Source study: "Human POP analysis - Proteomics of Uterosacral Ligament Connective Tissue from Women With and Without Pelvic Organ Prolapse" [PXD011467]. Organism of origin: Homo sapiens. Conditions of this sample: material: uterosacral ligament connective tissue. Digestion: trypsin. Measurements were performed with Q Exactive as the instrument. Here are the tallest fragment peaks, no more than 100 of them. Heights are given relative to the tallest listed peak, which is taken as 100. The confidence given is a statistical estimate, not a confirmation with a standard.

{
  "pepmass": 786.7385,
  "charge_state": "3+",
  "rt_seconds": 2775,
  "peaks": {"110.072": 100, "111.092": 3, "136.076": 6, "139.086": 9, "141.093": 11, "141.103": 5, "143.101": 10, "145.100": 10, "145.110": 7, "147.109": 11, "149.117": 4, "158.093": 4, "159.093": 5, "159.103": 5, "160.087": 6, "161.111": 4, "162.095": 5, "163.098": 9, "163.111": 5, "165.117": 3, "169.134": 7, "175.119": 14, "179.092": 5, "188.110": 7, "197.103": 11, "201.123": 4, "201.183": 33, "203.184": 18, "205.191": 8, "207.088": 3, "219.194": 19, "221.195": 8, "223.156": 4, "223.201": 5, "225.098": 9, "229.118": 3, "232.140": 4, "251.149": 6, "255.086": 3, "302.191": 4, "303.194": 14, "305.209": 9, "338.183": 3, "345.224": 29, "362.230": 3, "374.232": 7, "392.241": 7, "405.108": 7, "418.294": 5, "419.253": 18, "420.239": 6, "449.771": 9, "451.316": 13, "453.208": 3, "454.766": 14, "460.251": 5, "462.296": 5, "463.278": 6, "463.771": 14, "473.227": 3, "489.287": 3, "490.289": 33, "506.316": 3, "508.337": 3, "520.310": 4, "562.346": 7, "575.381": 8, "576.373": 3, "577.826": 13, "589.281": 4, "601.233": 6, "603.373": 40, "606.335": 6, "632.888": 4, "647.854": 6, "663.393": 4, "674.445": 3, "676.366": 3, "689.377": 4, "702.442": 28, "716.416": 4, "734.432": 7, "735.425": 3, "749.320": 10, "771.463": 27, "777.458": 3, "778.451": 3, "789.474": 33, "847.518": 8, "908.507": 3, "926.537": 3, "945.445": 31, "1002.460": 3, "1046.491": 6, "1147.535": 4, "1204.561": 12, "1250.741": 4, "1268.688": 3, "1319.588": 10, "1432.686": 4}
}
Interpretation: [iTRAQ8plex]-NALVSHLDGTTPVC[Carbamidomethyl]EDIGR 0.99
Modified residues: an iTRAQ 8-plex tag on the N-terminus and carbamidomethylation on C14
Elemental formula: C92[13C]7H164N29[15N]O34S
Share of listed intensity explained: 58%
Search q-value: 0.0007
Source protein: Cytochrome b-c1 complex subunit 1, mitochondrial (UQCRC1, P31930)
Species: Homo sapiens
Residues the ladder does not order: P12-V13, C14-E15
Marked peaks: {"175.119": "y1", "232.140": "y2", "345.224": "y3", "460.251": "y4", "749.320": "y6", "945.445": "y8", "473.227": "y8(2+)", "1046.491": "y9", "1147.535": "y10", "1204.561": "y11", "1319.588": "y12", "1432.686": "y13", "419.253": "b1", "490.289": "b2", "603.373": "b3", "702.442": "b4", "789.474": "b5", "926.537": "b6", "463.771": "b6(2+)", "520.310": "b7(2+)", "577.826": "b8(2+)", "606.335": "b9(2+)", "158.093": "y1-NH3", "771.463": "b5-H2O", "454.766": "b6-H2O(2+)", "647.854": "b10-H2O(2+)", "462.296": "a2", "575.381": "a3", "674.445": "a4", "197.103": "int(SH-CO)", "201.123": "int(LD-CO)", "207.088": "int(SH-H2O)", "223.156": "int(HL-CO)", "225.098": "int(SH)", "229.118": "int(LD)", "251.149": "int(HL)", "338.183": "int(SHL)", "405.108": "int(C[Carbamidomethyl]ED)", "453.208": "int(SHLD)", "110.072": "immonium H"}